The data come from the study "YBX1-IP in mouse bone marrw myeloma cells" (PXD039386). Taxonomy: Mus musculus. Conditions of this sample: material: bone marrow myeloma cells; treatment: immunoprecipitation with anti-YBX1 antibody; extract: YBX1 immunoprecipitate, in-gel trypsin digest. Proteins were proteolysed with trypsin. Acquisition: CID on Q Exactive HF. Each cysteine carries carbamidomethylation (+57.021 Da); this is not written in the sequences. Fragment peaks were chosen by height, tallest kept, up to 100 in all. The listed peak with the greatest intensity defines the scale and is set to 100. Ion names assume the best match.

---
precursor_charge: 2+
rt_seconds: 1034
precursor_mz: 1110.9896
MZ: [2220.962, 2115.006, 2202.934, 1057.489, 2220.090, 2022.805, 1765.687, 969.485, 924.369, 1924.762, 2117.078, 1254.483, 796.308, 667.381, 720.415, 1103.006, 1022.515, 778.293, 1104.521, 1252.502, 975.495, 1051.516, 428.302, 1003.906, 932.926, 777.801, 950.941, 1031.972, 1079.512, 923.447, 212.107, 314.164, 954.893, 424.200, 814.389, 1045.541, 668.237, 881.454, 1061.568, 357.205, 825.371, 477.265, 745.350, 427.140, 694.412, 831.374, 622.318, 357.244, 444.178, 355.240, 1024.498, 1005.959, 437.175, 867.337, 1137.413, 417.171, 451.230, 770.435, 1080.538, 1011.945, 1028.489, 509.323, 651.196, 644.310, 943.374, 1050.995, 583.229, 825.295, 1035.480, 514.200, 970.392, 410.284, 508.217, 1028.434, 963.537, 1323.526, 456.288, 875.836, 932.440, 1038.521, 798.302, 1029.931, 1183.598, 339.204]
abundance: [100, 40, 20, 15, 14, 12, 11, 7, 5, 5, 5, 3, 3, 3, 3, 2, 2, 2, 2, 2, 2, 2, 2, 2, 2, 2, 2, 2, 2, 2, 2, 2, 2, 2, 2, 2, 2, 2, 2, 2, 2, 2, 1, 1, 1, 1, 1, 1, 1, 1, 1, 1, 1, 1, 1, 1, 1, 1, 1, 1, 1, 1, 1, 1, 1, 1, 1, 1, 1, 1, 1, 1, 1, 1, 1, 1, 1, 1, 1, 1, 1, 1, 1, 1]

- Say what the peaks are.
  [(508.217, "y5"), (668.237, "y6 +C"), (796.308, "y8 +GA"), (867.337, "y9 +A"), (924.369, "y10 +G"), (1252.502, "y13 +PCA"), (1323.526, "y14 +A"), (777.801, "y16^2 +AC"), (1765.687, "y18 +PN"), (2022.805, "y21 +VGT"), (355.240, "b4"), (456.288, "b5 +T"), (667.381, "b7 +PN"), (969.485, "b10 +ACA"), (778.293, "y8-18"), (1137.413, "y12-18"), (720.415, "b8-18"), (2220.962, "prec")]

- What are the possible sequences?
  VVVGTPNACAPCAGAGACSGGCK, very high, 99%

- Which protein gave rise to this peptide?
  Keratin, type II cuticular Hb6 (Krt86, P97861), residues 462 to 484.

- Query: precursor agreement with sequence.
  Error +4.6 ppm vs. calculated m/z 1110.9845.